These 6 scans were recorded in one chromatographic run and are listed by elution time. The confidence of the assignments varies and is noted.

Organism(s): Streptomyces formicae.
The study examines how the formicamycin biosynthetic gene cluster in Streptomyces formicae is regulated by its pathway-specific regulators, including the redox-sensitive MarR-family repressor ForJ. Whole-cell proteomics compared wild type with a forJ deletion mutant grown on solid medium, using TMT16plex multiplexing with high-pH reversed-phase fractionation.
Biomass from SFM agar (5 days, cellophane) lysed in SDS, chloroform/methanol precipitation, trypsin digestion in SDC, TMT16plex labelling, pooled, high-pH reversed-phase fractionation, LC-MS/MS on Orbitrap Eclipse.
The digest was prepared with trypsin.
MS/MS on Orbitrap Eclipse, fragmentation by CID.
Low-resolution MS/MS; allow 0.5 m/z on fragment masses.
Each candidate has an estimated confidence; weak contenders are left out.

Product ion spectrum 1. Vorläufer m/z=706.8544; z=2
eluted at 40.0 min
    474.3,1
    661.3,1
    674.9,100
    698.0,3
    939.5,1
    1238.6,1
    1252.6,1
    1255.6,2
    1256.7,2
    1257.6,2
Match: (+304.21)-GM(+15.99)TAEEVAER
Estimated confidence: uncertain
Other contenders: none close
Neutral mass: 1411.694 Da
What each peak is: y4 = 474.3, precursor-H2O^2 = 698.0, b6 = 939.5, b9 = 1238.6

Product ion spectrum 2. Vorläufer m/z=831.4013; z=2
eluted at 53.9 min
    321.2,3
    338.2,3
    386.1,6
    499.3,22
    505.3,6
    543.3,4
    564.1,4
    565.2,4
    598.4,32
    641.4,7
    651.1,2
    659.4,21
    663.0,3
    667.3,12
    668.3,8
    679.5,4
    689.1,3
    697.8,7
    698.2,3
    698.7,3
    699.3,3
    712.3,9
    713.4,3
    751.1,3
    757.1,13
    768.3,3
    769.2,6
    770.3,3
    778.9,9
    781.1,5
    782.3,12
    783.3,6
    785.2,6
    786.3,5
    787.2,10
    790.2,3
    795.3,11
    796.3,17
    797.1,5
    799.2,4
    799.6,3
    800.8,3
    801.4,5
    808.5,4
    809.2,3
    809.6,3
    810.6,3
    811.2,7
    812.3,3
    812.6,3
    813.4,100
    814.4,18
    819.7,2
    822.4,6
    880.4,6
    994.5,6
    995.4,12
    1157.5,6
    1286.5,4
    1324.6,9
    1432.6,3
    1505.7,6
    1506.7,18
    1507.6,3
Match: (+304.21)-AEYPDDTVEYR
Estimated confidence: probable
Other contenders: none close
Mods: a TMTpro tag on the N-terminus | Neutral mass: 1660.788 Da
What each peak is: y2-NH3 = 321.2, y2 = 338.2, b2 = 505.3, y5 = 667.3, b3 = 668.3, y6 = 782.3, y6 iso1 = 783.3, precursor-H2O^2 = 822.4, y8 = 994.5, b6 = 995.4, y9 = 1157.5, y10 = 1286.5, b9 = 1324.6

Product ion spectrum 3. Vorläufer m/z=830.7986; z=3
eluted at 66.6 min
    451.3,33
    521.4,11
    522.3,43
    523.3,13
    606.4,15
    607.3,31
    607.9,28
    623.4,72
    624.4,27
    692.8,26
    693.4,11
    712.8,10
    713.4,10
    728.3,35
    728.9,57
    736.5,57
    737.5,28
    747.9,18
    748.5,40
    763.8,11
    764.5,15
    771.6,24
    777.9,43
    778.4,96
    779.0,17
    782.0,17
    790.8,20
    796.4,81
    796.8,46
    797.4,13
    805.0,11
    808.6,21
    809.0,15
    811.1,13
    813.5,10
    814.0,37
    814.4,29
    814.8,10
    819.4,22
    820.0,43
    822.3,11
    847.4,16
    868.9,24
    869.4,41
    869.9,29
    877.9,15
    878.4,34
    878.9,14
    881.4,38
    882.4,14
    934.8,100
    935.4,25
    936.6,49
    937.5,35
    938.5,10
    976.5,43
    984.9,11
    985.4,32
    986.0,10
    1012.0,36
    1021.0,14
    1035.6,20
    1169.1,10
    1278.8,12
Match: (+304.21)-QLAATHDGDGNAVTVLTAK(+304.21)
Estimated confidence: secure
Other contenders: none close
Mods: a TMTpro tag on the N-terminus and a TMTpro tag on K19 | Neutral mass: 2489.374 Da
What each peak is: y1 = 451.3, b7^2 = 521.4, y2 = 522.3, y2 iso1 = 523.3, y3-NH3 = 606.4, b9^2 = 607.3, y3 = 623.4, y3 iso1 = 624.4, b11^2 = 692.8, b12^2 = 728.9, y4 = 736.5, y4 iso1 = 737.5, b13^2 = 777.9, b14-H2O^2 = 819.4, b15-H2O^2 = 868.9, b15^2 = 878.4, b16^2 = 934.8, y6 = 936.6, b17^2 = 985.4, y7 = 1035.6

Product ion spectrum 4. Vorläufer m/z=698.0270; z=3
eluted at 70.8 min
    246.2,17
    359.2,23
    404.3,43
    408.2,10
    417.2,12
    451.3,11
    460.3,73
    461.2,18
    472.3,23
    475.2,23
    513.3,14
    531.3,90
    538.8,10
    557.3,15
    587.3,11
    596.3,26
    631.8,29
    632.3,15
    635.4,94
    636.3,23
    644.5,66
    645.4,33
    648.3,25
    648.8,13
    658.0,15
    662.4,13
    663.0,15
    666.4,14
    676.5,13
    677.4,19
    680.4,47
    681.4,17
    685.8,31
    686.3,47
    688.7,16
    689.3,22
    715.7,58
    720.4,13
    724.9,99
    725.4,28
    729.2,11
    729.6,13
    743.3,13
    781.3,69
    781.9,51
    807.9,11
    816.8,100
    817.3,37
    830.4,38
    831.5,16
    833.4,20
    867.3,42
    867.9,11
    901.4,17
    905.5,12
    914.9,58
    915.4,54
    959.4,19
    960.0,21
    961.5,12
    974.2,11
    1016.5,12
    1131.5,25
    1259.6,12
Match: (+304.21)-VAC(+57.02)PTQDDADALATIAR
Estimated confidence: secure
Other contenders: none close
Mods: a TMTpro tag on the N-terminus and carbamidomethylation on C3 | Neutral mass: 2091.059 Da
What each peak is: y2 = 246.2, y3 = 359.2, b1 = 404.3, y9^2 = 451.3, y4 = 460.3, y4 iso1 = 461.2, b2 = 475.2, y5-H2O = 513.3, y5 = 531.3, b8-H2O^2 = 587.3, b8^2 = 596.3, b9^2 = 631.8, b3 = 635.4, b3 iso1 = 636.3, y6 = 644.5, y6 iso1 = 645.4, b10-H2O^2 or y13^2 = 680.4, b10^2 = 689.3, b11-H2O^2 = 715.7, y14-H2O^2 = 720.4, b11^2 = 724.9, y14^2 = 729.6, b12^2 = 781.3, b13-H2O^2 = 807.9, b13^2 = 816.8, y8 = 830.4, y8 iso1 = 831.5, b5 = 833.4, b14^2 = 867.3, y9 = 901.4, b15-H2O^2 = 914.9, b16^2 = 959.4, b6 = 961.5, y10 = 1016.5, y11 = 1131.5, y12 = 1259.6

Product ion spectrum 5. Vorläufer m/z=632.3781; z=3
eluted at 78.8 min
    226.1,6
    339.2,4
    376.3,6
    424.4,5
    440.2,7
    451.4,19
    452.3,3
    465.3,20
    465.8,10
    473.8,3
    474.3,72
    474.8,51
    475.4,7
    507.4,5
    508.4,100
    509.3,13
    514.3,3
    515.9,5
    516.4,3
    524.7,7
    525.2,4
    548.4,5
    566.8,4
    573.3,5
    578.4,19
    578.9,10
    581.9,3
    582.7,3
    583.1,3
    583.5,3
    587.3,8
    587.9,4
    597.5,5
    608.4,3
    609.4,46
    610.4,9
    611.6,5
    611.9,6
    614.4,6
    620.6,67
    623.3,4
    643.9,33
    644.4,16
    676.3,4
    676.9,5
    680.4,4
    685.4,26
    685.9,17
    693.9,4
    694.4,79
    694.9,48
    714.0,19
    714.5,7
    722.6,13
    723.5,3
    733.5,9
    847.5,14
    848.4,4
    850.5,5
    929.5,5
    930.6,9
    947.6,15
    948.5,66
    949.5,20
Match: (+304.21)-APFLNTPQLTGK(+304.21)
Estimated confidence: secure
Other contenders: none close
Mods: a TMTpro tag on the N-terminus and a TMTpro tag on K12 | Neutral mass: 1894.112 Da
What each peak is: y1^2 = 226.1, b1 = 376.3, y1 = 451.4, y1 iso1 = 452.3, y6-H2O^2 = 465.3, y6^2 = 474.3, y2 = 508.4, y2 iso1 = 509.3, b8-H2O^2 = 578.4, y8^2 = 581.9, b8^2 = 587.3, y3 = 609.4, y3 iso1 = 610.4, b9^2 = 643.9, b10-H2O^2 = 685.4, b10^2 = 694.4, b11-H2O^2 = 714.0, y4 = 722.6, y4 iso1 = 723.5, b4 = 733.5, b5 = 847.5, b5 iso1 = 848.4, y5 = 850.5, b6-H2O or y6-NH3 = 930.6, y6 = 947.6, b6 = 948.5, b6 iso1 = 949.5

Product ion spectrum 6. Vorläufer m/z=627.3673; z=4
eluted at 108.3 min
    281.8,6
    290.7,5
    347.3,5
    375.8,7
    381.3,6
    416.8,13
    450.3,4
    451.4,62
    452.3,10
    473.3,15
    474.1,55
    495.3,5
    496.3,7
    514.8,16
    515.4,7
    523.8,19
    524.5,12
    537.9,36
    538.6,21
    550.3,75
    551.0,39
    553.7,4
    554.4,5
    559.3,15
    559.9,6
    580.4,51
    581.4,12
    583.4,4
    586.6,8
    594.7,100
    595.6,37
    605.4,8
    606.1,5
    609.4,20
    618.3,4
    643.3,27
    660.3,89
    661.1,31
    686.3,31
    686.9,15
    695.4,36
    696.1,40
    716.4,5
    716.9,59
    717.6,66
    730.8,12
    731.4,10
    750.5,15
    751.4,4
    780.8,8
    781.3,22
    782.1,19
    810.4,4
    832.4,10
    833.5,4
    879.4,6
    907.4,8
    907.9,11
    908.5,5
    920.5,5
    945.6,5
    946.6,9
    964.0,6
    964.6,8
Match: (+304.21)-EDIVAITAAMLQPVGLEK(+304.21)
Estimated confidence: secure
Other contenders: none close
Mods: a TMTpro tag on the N-terminus and a TMTpro tag on K18 | Neutral mass: 2505.440 Da
What each peak is: y2^2 = 290.7, y3^2 = 347.3, y4^2 = 375.8, y1 = 451.4, y1 iso1 = 452.3, y6^2 = 474.1, y7^2 = 537.9, y2 = 580.4, y2 iso1 = 581.4, b9^2 or y8^2 = 594.7, y9^2 or b10^2 = 660.3, y10^2 = 695.4, b11^2 = 716.9, y11^2 = 730.8, y4 = 750.5, y4 iso1 = 751.4, b12^2 or y12^2 = 781.3, b5 = 832.4, b5 iso1 = 833.5, b15^2 = 907.9, b6 = 945.6, y6 = 946.6